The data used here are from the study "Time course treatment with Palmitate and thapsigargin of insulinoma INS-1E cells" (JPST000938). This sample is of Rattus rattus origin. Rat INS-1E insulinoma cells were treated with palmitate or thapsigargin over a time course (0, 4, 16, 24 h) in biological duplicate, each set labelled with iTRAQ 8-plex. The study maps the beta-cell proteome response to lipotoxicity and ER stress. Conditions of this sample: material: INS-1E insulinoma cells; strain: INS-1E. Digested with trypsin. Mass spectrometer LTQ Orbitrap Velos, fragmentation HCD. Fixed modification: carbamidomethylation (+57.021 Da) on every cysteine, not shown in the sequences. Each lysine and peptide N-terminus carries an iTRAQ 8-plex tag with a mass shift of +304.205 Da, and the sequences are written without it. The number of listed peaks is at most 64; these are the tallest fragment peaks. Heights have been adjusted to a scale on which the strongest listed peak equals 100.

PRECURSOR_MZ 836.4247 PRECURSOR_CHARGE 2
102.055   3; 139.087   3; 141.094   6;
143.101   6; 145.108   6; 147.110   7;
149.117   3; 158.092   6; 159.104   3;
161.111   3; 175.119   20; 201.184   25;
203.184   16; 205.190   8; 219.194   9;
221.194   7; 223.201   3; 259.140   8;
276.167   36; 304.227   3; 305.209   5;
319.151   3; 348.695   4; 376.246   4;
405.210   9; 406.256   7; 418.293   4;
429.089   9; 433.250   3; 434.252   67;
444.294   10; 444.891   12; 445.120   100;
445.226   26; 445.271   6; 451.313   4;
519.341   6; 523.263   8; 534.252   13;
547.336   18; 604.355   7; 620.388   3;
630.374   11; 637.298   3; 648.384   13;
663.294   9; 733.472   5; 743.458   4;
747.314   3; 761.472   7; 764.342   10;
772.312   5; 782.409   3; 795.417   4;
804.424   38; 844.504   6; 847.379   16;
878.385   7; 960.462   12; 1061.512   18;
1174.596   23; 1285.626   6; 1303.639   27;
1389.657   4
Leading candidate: ELTLM[+15.9949]TEEETR
Assignment confidence: firm
Molecular formula: C62[13C]7H118N17[15N]O27S
Theoretical neutral mass: 1670.8340 Da
Precursor error: +0.5 ppm
Bond coverage: 10 of 10
Neutral mass: 1670.835 Da
Order not shown by the fragments: none
Fragment matches:
102.055   3 imm(E); 139.087   3 ?; 141.094   6 ?;
143.101   6 ?; 145.108   6 ?; 147.110   7 ?;
149.117   3 ?; 158.092   6 y1-NH3; 159.104   3 ?;
161.111   3 ?; 175.119   20 y1; 201.184   25 ?;
203.184   16 ?; 205.190   8 ?; 219.194   9 ?;
221.194   7 ?; 223.201   3 ?; 259.140   8 y2-NH3;
276.167   36 y2; 304.227   3 ?; 305.209   5 cleaved tag;
319.151   3 ?; 348.695   4 ?; 376.246   4 ?;
405.210   9 y3; 406.256   7 a1; 418.293   4 ?;
429.089   9 ?; 433.250   3 ?; 434.252   67 b1;
444.294   10 ?; 444.891   12 ?; 445.120   100 ?;
445.226   26 ?; 445.271   6 ?; 451.313   4 ?;
519.341   6 a2; 523.263   8 ?; 534.252   13 y4;
547.336   18 b2; 604.355   7 ?; 620.388   3 a3;
630.374   11 b3-H2O; 637.298   3 ?; 648.384   13 b3;
663.294   9 y5; 733.472   5 a4; 743.458   4 b4-H2O;
747.314   3 y6-NH3; 761.472   7 b4; 764.342   10 y6;
772.312   5 ?; 782.409   3 ?; 795.417   4 ?;
804.424   38 precursor-CH4SO++; 844.504   6 b5-CH4SO; 847.379   16 y7-CH4SO;
878.385   7 ?; 960.462   12 y8-CH4SO; 1061.512   18 y9-CH4SO;
1174.596   23 y10-CH4SO; 1285.626   6 ?; 1303.639   27 ?;
1389.657   4 ?